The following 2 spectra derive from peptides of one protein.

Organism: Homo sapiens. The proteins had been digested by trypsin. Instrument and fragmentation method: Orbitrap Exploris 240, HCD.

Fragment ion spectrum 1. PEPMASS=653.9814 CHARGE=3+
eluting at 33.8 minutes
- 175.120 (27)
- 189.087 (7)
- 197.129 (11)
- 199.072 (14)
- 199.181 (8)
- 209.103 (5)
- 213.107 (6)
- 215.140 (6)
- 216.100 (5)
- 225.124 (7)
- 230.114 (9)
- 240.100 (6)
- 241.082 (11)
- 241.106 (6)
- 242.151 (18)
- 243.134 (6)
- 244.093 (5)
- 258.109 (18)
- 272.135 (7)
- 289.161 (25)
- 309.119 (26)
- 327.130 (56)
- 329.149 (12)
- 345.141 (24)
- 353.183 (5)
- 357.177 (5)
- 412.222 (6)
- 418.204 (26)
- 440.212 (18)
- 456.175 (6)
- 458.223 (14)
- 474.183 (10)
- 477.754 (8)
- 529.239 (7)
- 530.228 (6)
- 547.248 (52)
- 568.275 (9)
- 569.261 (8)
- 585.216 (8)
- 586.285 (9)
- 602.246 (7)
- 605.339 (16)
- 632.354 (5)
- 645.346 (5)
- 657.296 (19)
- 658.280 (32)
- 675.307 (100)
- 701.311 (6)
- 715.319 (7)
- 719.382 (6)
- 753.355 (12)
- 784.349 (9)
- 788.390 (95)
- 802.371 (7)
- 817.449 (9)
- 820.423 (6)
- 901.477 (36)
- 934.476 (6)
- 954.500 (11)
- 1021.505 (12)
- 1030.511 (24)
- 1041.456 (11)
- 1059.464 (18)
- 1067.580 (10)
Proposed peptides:
- ESQLQDTQELLQEENR (confidence 99%)
What each peak is:
y5+: 675.307
y6+: 788.390
b3-H2O+: 327.130
y4+: 547.248
y7+: 901.477
y5-NH3+: 658.280
y1+: 175.120
y3+: 418.204
y2+: 289.161
y8+: 1030.511
b3+: 345.141
y5-H2O+: 657.296
QL internal: 242.151
b9+: 1059.464
QE internal: 258.109
b4-H2O+: 440.212
b2-H2O+: 199.072
b4+: 458.223
y5-H2O++: 329.149
b9-H2O+: 1041.456
DTQE internal: 474.183
b5+: 586.285
b7-H2O+: 784.349
b5-H2O+: 568.275
TQ internal: 230.114
b5-NH3+: 569.261
y4-H2O+: 529.239
y2-NH3+: 272.135
a2+: 189.087
EL-H2O internal: 225.124
EL internal: 243.134
EL-CO internal: 215.140
b6+: 701.311
QE-H2O internal: 240.100
LQD internal: 357.177
SQ internal: 216.100
QD internal: 244.093

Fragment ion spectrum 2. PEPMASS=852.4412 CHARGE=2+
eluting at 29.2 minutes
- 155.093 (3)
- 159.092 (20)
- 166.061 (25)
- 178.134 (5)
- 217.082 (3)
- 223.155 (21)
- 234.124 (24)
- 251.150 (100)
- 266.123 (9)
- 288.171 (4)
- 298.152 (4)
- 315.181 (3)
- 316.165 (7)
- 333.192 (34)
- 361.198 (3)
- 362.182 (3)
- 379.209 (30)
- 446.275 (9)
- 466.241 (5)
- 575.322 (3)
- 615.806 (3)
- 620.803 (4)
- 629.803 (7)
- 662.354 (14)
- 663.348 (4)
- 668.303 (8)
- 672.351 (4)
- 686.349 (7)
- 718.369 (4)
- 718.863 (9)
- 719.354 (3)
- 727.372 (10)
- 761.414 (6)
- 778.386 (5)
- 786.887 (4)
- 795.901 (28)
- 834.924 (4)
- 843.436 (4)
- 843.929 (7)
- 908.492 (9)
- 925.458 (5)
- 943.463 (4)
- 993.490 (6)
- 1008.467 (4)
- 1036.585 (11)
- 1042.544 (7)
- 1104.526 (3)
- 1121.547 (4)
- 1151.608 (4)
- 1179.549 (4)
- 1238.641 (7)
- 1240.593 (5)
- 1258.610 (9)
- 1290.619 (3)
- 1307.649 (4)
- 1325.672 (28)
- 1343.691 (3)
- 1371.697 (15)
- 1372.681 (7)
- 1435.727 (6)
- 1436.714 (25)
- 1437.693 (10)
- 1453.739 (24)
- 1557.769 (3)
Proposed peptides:
- LHQSSDKFVSELWK (confidence 99%)
What each peak is:
b2+: 251.150
y2+: 333.192
b3+: 379.209
y11+: 1325.672
y13++: 795.901
y12-NH3+: 1436.714
y12+: 1453.739
a2+: 223.155
immonium W: 159.092
b12+: 1371.697
y5+: 662.354
y8+: 1036.585
y12++: 727.372
b11+: 1258.610
HQ internal: 266.123
y7+: 908.492
y3+: 446.275
y12-NH3++: 718.863
b6+: 668.303
b9+: 1042.544
y10+: 1238.641
y2-NH3+: 316.165
b11++: 629.803
b12++: 686.349
p-NH3++: 843.929
y12-H2O+: 1435.727
y6+: 761.414
b7-H2O+: 778.386
b4+: 466.241
b11-H2O+: 1240.593
b8-H2O+: 925.458
y13-H2O++: 786.887
p-H2O++: 843.436
y11++: 663.348
y12-H2O++: 718.369
y9+: 1151.608
y11-H2O+: 1307.649
b11-H2O++: 620.803
b8+: 943.463
b3-H2O+: 361.198
y4+: 575.322
b3-NH3+: 362.182
b13+: 1557.769
y2-H2O+: 315.181
a12+: 1343.691
SE internal: 217.082

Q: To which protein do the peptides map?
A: Myosin-9 (MYH9, P35579).